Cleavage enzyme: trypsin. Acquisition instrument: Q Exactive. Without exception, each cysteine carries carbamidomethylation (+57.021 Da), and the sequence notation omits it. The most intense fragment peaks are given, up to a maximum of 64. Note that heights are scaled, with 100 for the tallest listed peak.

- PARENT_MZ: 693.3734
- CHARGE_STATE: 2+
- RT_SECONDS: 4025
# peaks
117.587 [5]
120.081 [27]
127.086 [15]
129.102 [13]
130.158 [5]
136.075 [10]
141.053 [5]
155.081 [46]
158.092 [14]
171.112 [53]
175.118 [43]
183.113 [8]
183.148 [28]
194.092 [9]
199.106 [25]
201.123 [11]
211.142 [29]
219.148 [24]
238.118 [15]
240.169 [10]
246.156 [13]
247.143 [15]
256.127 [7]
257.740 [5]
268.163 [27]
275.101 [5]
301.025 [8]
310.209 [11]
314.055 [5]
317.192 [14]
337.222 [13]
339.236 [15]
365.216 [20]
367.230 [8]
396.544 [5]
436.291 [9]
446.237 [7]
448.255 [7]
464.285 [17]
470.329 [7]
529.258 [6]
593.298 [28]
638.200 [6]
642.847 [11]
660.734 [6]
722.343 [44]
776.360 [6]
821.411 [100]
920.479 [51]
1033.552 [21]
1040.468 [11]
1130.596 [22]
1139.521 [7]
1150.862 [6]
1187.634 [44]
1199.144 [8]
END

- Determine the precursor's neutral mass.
  Multiplying (m/z − 1.00728) by 2 gives a neutral mass of 1384.732 Da.

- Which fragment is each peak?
  120.081 (immonium F), 127.086 (internal PG-CO), 155.081 (internal PG), 158.092 (y1-NH3), 171.112 (a2), 175.118 (y1), 183.148 (internal PL-CO), 199.106 (b2), 211.142 (internal PL), 238.118 (b3-H2O), 246.156 (y2), 256.127 (b3), 268.163 (internal GPL), 310.209 (internal PLV), 317.192 (y3), 365.216 (internal PGPL), 367.230 (internal GPLV), 446.237 (y4), 448.255 (b5-H2O), 464.285 (internal PGPLV), 593.298 (y5), 642.847 (y12^2), 722.343 (y6), 821.411 (y7), 920.479 (y8), 1033.552 (y9), 1187.634 (y11)

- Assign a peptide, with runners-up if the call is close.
    TPGPLVVEFEAAR (very strong, 99%)

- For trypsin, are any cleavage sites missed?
  Count: 0.

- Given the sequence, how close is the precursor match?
  Theory gives m/z 693.3748; the error is then -2.0 ppm.

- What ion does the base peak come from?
  The ion y7 accounts for m/z 821.411: the last 7 residues (VEFEAAR), charge 1+.